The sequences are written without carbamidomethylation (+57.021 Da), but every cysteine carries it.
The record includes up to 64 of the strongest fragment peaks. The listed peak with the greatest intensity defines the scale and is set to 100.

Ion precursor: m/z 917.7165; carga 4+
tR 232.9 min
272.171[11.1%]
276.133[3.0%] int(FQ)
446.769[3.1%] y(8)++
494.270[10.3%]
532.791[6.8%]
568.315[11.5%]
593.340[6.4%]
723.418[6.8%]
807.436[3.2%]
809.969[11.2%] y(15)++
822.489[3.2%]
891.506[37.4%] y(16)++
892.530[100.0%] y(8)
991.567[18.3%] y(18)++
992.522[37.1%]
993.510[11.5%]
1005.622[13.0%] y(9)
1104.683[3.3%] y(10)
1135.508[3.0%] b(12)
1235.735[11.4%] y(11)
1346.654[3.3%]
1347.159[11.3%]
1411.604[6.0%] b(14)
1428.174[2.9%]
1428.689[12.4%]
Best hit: LSGMTGTADTEAFEFQSIYGLNVMVIPPNKPLAR
Reliability: probable, 90%
Molecular formula: C164H259N41O50S2 | Calculated monoisotopic mass: 3666.8426 Da | Mass error: -1.6 ppm | Intensity explained: 60% | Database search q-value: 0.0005 | Taxon: Pseudomonas putida | Residues the ladder does not order: L1-A12, F13-E14, F15-Q16, S17-I18, G20-V23, P27-R34

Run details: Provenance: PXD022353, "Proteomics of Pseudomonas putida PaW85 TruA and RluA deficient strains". Species: Pseudomonas putida KT2440. Experimental condition: strain: PaW85 (KT2440 isogenic); material: whole cells; genotype: rluA deletion; medium: M9 glucose + casamino acids; time: mid-log phase. Digested with trypsin. These spectra were measured on LTQ Orbitrap XL.